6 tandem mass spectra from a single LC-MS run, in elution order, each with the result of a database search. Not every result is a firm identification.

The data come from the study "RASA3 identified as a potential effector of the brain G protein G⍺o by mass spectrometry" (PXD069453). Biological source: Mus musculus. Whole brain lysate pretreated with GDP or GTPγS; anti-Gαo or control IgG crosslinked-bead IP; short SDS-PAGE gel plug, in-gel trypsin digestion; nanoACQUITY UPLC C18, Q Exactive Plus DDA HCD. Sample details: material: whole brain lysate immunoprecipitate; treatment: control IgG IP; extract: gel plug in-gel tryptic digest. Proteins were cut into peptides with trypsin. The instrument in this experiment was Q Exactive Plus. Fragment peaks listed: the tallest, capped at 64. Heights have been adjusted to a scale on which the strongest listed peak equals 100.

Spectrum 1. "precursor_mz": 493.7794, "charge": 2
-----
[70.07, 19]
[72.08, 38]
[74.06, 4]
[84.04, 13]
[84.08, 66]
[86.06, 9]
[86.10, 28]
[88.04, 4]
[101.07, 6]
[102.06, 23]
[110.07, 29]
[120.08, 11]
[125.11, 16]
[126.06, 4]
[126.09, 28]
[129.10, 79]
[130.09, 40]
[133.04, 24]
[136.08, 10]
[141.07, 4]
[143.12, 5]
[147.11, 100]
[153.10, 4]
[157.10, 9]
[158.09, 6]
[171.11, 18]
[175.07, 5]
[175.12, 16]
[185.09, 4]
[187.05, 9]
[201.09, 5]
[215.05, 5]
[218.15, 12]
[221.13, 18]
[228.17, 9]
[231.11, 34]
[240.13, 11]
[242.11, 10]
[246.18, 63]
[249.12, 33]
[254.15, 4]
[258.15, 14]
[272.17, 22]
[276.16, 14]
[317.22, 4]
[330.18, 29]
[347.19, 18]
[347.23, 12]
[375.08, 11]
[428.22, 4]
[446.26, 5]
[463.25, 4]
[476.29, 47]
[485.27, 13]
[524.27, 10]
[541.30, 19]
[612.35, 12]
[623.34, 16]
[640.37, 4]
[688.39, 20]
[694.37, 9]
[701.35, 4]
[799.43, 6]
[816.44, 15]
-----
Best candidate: (+42.01)-KQEIVAEK - very likely, 90%
Peaks accounted for: imm. V (72.08), imm. E-H2O (84.04), imm. K-NH3 (84.08), imm. L/I (86.10), imm. Q (101.07), imm. E (102.06), y1-H2O (129.10), y1-NH3 (130.09), a1 (143.12), y1 (147.11), b1 (171.11), y2-H2O (258.15), y2 (276.16), y3 (347.19), b3 (428.22), y4 (446.26), prec-NH3 2+ (485.27), b4-NH3 (524.27), b4 (541.30), b5-NH3 (623.34), b5 (640.37), y6 (688.39), b6-NH3 (694.37), y7-NH3 (799.43), y7 (816.44)

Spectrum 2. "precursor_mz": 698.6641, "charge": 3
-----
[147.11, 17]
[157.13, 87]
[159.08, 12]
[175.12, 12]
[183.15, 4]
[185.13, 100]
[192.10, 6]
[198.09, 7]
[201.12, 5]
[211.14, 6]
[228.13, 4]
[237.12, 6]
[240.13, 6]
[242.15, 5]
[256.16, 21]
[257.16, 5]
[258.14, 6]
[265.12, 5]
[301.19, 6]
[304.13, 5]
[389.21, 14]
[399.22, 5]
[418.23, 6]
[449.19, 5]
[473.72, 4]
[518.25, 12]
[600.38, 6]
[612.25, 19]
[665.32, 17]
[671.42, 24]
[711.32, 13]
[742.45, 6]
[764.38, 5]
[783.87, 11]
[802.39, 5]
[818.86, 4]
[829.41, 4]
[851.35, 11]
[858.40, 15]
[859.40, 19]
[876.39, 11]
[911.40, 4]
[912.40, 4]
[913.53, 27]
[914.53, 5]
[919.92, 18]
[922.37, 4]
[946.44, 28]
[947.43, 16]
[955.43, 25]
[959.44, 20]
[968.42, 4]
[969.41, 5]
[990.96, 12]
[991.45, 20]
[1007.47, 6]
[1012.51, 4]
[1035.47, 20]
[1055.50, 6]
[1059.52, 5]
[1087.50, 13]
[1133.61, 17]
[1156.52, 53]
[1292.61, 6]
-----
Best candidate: LAASGEGGLQELSGHFENQK + a sodium ion in place of a proton (+21.982 Da) (site open) - very likely, 90%
Peaks accounted for: y1 (147.11), a2 (157.13), AS internal (159.08), b2 (185.13), LS internal (201.12), GGL internal (228.13), LQ internal (242.15), b3 (256.16), y2-H2O (257.16), y2-NH3 (258.14), y3 (389.21), y8 2+ (473.72), y4 (518.25), y5 (665.32), y6 (802.39), y7 (859.40), y16 2+ (876.39), y17-NH3 2+ (911.40), y17 2+ (919.92), y8 (946.44), y18 2+ (955.43), y19 2+ (990.96), y19 2+ 13C (991.45), a11 (1007.47), b11 (1035.47), y9 (1059.52), b14 (1292.61)

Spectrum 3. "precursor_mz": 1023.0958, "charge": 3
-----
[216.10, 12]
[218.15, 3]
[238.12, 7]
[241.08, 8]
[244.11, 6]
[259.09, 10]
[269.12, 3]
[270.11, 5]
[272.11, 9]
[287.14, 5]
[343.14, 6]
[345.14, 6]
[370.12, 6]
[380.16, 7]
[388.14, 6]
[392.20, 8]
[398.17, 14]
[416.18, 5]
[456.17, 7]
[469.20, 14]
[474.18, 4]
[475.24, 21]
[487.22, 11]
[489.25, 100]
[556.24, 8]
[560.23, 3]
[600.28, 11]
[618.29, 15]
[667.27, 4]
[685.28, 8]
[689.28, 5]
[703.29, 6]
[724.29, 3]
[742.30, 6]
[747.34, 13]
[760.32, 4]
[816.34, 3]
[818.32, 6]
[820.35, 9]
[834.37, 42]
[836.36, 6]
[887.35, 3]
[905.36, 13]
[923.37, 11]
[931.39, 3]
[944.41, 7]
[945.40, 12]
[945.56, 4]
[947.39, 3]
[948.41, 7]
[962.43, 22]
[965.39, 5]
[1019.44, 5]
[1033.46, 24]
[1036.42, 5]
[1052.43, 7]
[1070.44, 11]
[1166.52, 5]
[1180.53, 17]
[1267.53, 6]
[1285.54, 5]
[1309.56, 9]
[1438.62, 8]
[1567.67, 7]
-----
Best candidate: EGTQASEGYFSQSQEEEFAQSEEPC(+71.04)AK - likely, 75%
Peaks accounted for: SQ internal (216.10), y2 (218.15), EE-H2O internal (241.08), PC(+71.04)-CO internal (244.11), EE internal (259.09), GTQ-H2O internal (269.12), b3-H2O (270.11), PC(+71.04) internal (272.11), GTQ internal (287.14), PC(+71.04)A internal (343.14), SQE internal (345.14), EEE-H2O internal (370.12), EEE internal (388.14), y3 (392.20), b4-H2O (398.17), b4 (416.18), b5-H2O (469.20), SQEE internal (474.18), b5 (487.22), y4 (489.25), b6-H2O (556.24), y5-H2O (600.28), y5 (618.29), b7-H2O (685.28), b7 (703.29), b8-H2O (742.30), y6 (747.34), b8 (760.32), y7 (834.37), b9-H2O (905.36), b9 (923.37), y8-H2O (944.41), y8-NH3 (945.40), y16-NH3 2+ (947.39), y8 (962.43), y9 (1033.46), b10-H2O (1052.43), b10 (1070.44), y10 (1180.53), b12-H2O (1267.53), b12 (1285.54), y11 (1309.56), y12 (1438.62), y13 (1567.67)

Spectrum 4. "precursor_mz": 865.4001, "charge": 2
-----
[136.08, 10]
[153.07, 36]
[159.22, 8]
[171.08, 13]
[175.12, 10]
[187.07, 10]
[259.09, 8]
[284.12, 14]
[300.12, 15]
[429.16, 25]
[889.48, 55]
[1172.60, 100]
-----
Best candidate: (+42.01)-AGEEEPGEPFEIVER - toss-up, 40%
Peaks accounted for: b2-H2O (153.07), b2 (171.08), y1 (175.12), GE internal (187.07), EE internal (259.09), EPG internal (284.12), b3 (300.12), b4 (429.16), y7 (889.48), y10 (1172.60)

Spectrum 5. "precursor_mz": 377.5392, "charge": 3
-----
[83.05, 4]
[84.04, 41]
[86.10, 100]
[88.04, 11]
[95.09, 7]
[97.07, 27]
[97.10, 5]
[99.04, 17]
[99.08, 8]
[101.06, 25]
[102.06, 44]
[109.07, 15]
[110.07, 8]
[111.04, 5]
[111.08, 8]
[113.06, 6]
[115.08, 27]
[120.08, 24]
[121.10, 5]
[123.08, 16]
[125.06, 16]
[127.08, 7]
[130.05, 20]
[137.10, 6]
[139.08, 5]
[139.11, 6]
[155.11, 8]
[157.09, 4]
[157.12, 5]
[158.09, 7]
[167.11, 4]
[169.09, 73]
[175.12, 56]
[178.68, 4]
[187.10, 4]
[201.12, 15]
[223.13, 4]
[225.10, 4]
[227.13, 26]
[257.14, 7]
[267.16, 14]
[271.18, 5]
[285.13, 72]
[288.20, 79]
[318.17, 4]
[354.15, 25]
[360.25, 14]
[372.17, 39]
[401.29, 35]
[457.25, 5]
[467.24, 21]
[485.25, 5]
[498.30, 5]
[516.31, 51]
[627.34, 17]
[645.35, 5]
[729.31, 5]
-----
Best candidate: FHSLEDLIR isolated at M+1 - near certain, 99%
Peaks accounted for: imm. E-H2O (84.04), imm. L/I (86.10), imm. D (88.04), imm. E (102.06), imm. H (110.07), imm. F (120.08), y1-NH3 (158.09), y1 (175.12), SL internal (201.12), HS internal (225.10), a2 (257.14), y2-NH3 (271.18), b2 (285.13), y2 (288.20), b3-H2O (354.15), b3 (372.17), y3 (401.29), a4 (457.25), b4-H2O (467.24), b4 (485.25), y4-H2O (498.30), y4 (516.31), y5-H2O (627.34), y5 (645.35), b6 (729.31)

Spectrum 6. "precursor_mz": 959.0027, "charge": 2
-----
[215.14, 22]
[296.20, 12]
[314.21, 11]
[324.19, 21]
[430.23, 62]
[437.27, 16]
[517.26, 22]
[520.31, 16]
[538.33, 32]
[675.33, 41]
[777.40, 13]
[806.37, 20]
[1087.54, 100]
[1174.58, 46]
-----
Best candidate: GQIVLTQSPALMSASPGEK isolated at M+3 - toss-up, 55%; else GQ(+0.98)IVLTQSPALMSASPGEK isolated at M+2 - long shot, 25%; else GQIVLTQ(+0.98)SPALMSASPGEK isolated at M+2 - long shot, 5%
Peaks accounted for under the best match: LT internal (215.14), VLT-H2O internal (296.20), VLT internal (314.21), y4 (430.23), y5 (517.26), y7 (675.33), y8 (806.37), y11 (1087.54), y12 (1174.58)